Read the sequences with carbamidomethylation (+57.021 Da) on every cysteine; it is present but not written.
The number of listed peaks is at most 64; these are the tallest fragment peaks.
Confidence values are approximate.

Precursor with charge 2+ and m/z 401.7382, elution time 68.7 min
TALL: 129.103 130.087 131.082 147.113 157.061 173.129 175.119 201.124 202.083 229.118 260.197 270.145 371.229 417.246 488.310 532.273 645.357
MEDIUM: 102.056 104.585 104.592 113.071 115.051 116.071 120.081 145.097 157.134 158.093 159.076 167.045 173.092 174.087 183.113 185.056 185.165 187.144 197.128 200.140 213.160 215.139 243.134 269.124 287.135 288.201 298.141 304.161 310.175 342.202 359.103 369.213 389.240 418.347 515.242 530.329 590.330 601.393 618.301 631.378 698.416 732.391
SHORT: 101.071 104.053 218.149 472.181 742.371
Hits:
- SNIVEIK (high, 99%)
Molecular formula: C35H63N9O12 | Precursor mass error: +2.8 ppm | Share of listed intensity explained: 34% | Bonds covered: 5 of 6 | Precursor neutral mass: 801.462 Da
Assigned peaks: 102.056 imm(E), 129.103 y1-H2O, 130.087 y1-NH3, 147.113 y1, 174.087 a2, 185.056 b2-NH3, 202.083 b2, 260.197 y2, 298.141 b3-NH3, 342.202 internal IVE, 371.229 y3-H2O, 389.240 y3, 488.310 y4, 601.393 y5, 698.416 y6-NH3

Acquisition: Sampled organism(s): Bordetella bronchiseptica. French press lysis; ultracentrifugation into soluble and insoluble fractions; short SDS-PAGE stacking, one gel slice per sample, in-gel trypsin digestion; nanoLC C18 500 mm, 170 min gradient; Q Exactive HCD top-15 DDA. Conditions of this sample: material: cells; medium: Stainer-Scholte medium. Proteins were subjected to digestion with trypsin. Source instrument: Q Exactive.